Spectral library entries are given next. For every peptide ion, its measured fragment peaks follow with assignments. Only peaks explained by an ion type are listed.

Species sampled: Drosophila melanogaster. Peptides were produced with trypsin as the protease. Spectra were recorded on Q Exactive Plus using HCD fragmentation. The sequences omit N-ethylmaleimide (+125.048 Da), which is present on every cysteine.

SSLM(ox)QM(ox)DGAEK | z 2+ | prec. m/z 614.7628
86.097	999	L/I immonium
129.066	127	GA internal
129.102	395	y1-18
130.087	169	y1-17
147.077	263	a2
147.113	507	y1
175.072	276	b2
258.145	156	y2-18
261.127	152	LM(ox) internal
270.145	809	b3-18
276.156	272	y2
288.156	257	b3
347.195	95	y3
371.193	302	b4-64
391.129	99	QM(ox)D internal
404.214	367	y4
417.181	95	b4-18
435.192	257	b4
439.191	262	y8-64(2+)
462.677	96	y8-17(2+)
471.189	690	y8(2+)
495.732	434	y9-64(2+)
519.244	260	y5
527.731	903	y9(2+)
539.246	109	y10-64(2+)
571.247	114	y10(2+)
582.764	610	prec-64(2+)
602.278	145	y6-64
605.761	286	prec-18(2+)
666.275	510	y6
730.337	123	y7-64
776.323	109	y7-18
777.313	337	y7-17
794.335	786	y7
877.372	416	y8-64
941.371	855	y8
Confidence: confident

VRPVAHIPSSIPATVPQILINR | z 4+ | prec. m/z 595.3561
169.097	97	PA internal
173.128	146	SI-28 internal
175.119	400	y1
198.124	90	PQ-28 internal
199.181	274	IL-28 internal
201.124	116	SI internal
226.119	385	PQ internal
227.176	129	IL internal
252.134	440	PAT-18 internal
270.145	106	PAT internal
330.700	94	b6(2+)
339.203	94	PQI internal
387.244	112	b7(2+)
402.245	108	y3
418.754	143	y7-17(2+)
427.267	855	y7(2+)
513.796	164	b10-18(2+)
515.330	244	y4
522.801	178	b10(2+)
570.338	374	b11-18(2+)
579.343	351	b11(2+)
628.414	496	y5
660.396	100	b6
663.388	178	b13(2+)
704.907	470	b14-18(2+)
713.912	106	b14(2+)
754.442	152	b15-18(2+)
756.471	163	y6
773.478	314	b7
853.526	999	y7
1129.683	110	a11
1157.679	347	b11
Confidence: confident

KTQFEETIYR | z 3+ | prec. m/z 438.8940
101.071	183	Q immonium
102.055	826	E immonium
120.081	823	F immonium
136.076	423	Y immonium
158.093	68	y1-17
175.119	443	y1
187.144	335	TI-28 internal
212.140	105	b2-18
215.139	146	TI internal
230.113	127	TQ internal
276.135	78	QF internal
321.156	133	y2-17
338.182	999	y2
341.182	82	y5(2+)
358.208	187	b3
432.892	143	prec-18(3+)
451.267	477	y3
488.252	71	b4-17
505.278	222	b4
552.314	508	y4
634.318	157	b5
663.346	218	y5-18
681.357	322	y5
763.363	69	b6
864.410	85	b7
Confidence: confident

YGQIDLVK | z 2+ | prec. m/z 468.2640
72.082	121	V immonium
84.045	61	Q-17 immonium
84.081	116	K-17 immonium
86.097	340	L/I immonium
101.071	114	Q immonium
129.102	161	y1-18
130.087	91	y1-17
136.076	999	Y immonium
147.113	196	y1
186.088	24	GQ internal
193.097	67	a2
221.092	99	b2
246.181	60	y2
342.204	25	IDL internal
349.151	65	b3
349.216	61	y6-18(2+)
359.264	47	y3
414.199	21	GQID internal
459.750	24	prec-17(2+)
474.293	55	y4
577.263	16	b5
587.377	117	y5
698.408	44	y6-17
715.435	74	y6
755.430	40	y7-17
772.457	284	y7
Confidence: confident

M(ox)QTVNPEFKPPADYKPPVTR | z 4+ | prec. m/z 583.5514
175.119	299	y1
212.103	99	b2-64
276.101	121	b2
276.168	146	y2
285.174	700	y5(2+)
374.171	91	PEF internal
381.178	142	PPAD internal
430.754	103	y7(2+)
472.288	244	y4
488.215	93	NPEF internal
502.267	85	PEFK internal
569.341	999	y5
581.315	187	y15(3+)
590.261	157	b5
619.330	78	y16(3+)
619.662	102	y16(3+) M+1
620.838	720	y11(2+)
672.336	234	PPADYK internal
684.888	113	y12(2+)
758.417	109	y13(2+)
871.468	127	y15(2+)
1240.673	129	y11
Confidence: confident

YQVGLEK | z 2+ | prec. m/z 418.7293
72.082	231	V immonium
84.045	76	E-18 immonium
84.081	178	K-17 immonium
86.097	478	L/I immonium
101.071	45	Q immonium
102.055	79	E immonium
129.102	241	y1-18
130.086	75	y1-17
136.076	999	Y immonium
147.113	144	y1
171.113	34	GL internal
258.145	62	y2-18
275.103	76	b2-17
276.156	85	y2
292.129	247	b2
328.193	34	y6-18(2+)
389.239	32	y3
399.224	36	VGLE internal
410.215	49	prec-17(2+)
446.261	143	y4
545.330	399	y5
656.362	151	y6-17
673.390	61	y6
Confidence: confident